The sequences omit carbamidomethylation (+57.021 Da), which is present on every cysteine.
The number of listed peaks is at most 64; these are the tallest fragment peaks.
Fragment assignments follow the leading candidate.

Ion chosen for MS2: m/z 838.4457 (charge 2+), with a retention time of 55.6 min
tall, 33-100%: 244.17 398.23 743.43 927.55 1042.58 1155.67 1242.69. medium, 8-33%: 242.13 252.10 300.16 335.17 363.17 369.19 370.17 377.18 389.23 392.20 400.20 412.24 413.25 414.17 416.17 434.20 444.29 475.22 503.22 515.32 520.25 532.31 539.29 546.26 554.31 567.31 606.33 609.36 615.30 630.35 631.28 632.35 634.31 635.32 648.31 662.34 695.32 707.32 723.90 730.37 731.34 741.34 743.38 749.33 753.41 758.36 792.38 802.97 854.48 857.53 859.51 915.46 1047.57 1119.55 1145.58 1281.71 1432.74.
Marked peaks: 1042.58 (y10); 1155.67 (y11); 743.43 (y7); 1242.69 (y12); 927.55 (y9); 244.17 (y2); 630.35 (y6); 723.90 (y14++); 515.32 (y5); 915.46 (b10-H2O); 434.20 (b5); 749.33 (b8); 634.31 (b7); 1281.71 (y13-H2O); 377.18 (b4); 1432.74 (b15); 503.22 (b6-H2O); 731.34 (b8-H2O); 300.16 (internal LDA)
Best match: ATGFGSLDALIDATVPK
Confidence: 99%
Competing matches: none found
Modified residues: none
Calculated monoisotopic mass: 1674.8829 Da
Explained intensity: 42%
Species: Chlamydomonas reinhardtii
Precursor neutral mass: 1674.877 Da

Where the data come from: Sample source (organism): Chlamydomonas reinhardtii. Sample details: material: purified mitochondria; extract: immunoprecipitation eluate. Enzyme used for proteolysis: trypsin. The mass spectrometer used for acquisition was Q Exactive.